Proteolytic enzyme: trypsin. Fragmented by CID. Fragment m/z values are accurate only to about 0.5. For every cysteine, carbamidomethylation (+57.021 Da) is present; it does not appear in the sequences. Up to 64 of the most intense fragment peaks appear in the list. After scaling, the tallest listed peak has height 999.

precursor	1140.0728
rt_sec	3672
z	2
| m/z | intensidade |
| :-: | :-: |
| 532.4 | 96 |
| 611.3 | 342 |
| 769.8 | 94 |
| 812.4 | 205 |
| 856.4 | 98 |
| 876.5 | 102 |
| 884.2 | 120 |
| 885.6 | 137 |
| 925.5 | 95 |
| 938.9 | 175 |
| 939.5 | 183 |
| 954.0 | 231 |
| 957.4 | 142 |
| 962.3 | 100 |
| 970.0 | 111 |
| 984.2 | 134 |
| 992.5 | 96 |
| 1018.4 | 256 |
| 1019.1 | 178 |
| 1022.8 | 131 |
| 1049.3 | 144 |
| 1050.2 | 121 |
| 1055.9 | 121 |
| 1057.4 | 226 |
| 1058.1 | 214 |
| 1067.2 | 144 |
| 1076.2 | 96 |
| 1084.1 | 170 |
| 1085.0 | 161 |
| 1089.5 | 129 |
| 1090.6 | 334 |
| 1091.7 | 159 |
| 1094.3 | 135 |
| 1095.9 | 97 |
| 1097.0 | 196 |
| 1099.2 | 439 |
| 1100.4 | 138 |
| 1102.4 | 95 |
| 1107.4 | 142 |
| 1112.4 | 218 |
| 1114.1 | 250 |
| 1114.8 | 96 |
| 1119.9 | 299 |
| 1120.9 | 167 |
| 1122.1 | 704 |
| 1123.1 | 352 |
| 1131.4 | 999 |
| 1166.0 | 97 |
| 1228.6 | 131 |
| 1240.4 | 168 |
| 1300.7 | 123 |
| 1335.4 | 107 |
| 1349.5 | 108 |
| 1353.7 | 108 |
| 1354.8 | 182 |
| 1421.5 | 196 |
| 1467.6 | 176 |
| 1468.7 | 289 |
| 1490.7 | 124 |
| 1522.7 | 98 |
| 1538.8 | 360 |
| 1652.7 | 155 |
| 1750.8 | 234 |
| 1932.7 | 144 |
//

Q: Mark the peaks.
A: 611.3 -> b6-NH3, 769.8 -> y14++, 812.4 -> b8, 925.5 -> y17++, 939.5 -> y8, 954.0 -> y18++, 1018.4 -> y19++, 1067.2 -> b20++ or y20-H2O++, 1076.2 -> y20++, 1131.4 -> precursor-H2O++, 1353.7 -> y12, 1467.6 -> y13, 1468.7 -> b14, 1538.8 -> y14, 1750.8 -> y16

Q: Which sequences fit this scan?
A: {"QDEGVVIANLDADKYTSLAEK": "confident, 99%"}

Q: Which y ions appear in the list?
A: y8, y12, y13, y14, y16, y17, y18, y19 and y20.

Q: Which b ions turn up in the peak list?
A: b8 and b14.

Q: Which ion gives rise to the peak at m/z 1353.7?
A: Identity of m/z 1353.7: y12 - the last 12 residues (LDADKYTSLAEK), charge 1+.

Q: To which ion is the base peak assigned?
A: m/z 1131.4 is precursor-H2O++: the whole peptide after loss of water.